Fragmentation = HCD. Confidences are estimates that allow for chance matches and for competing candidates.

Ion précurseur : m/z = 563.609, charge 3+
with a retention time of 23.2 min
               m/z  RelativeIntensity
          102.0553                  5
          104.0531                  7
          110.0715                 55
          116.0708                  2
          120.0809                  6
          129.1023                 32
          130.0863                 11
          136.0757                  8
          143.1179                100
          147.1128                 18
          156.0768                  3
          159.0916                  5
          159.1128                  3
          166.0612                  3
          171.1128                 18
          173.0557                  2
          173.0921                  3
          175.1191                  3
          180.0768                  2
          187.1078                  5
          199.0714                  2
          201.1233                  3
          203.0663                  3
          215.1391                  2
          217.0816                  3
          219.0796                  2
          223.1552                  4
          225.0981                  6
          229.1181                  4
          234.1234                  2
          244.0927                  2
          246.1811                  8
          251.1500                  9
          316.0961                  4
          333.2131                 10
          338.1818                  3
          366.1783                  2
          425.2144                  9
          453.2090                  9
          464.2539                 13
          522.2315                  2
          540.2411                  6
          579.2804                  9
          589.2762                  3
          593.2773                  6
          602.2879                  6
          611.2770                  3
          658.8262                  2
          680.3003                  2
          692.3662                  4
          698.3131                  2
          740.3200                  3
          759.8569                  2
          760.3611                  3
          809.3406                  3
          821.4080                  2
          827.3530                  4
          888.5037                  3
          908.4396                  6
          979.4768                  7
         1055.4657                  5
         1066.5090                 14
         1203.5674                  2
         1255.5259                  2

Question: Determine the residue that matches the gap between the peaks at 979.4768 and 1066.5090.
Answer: The residue matching the gap of 87.0322 is serine (S), residue mass 87.0320.

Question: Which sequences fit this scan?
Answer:
1. AVSDLHSASEIDMSVK (prob. 99%)

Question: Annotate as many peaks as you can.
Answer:
immonium E	102.0553
immonium M	104.0531
immonium H	110.0715
y1-H2O	129.1023
y1-NH3	130.0863
a2	143.1179
y1	147.1128
internal VS-CO	159.1128
b2	171.1128
internal VS	187.1078
internal SE-H2O	199.0714
internal DL-CO	201.1233
internal SD	203.0663
internal SE	217.0816
internal MS	219.0796
internal LH-CO	223.1552
internal HS	225.0981
internal DL	229.1181
y2	246.1811
internal LH	251.1500
y3	333.2131
internal LHS	338.1818
internal DLH	366.1783
internal SDLH	453.2090
y4	464.2539
y5	579.2804
y11-H2O++	593.2773
y11++	602.2879
y12++	658.8262
y6	692.3662
y14++	759.8569
y14++ isotope	760.3611
y7	821.4080
y8	908.4396
y9	979.4768
y10	1066.5090
y11	1203.5674

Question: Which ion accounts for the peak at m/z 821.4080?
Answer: The peak at m/z 821.4080 belongs to y7, i.e. the last 7 residues (EIDMSVK), charge 1+.

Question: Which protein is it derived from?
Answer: Sodium-dependent phosphate transporter 1 (SLC20A1, Q8WUM9), residues 470 to 485.

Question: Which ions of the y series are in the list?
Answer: y1, y2, y3, y4, y5, y6, y7, y8, y9, y10, y11, y12 and y14.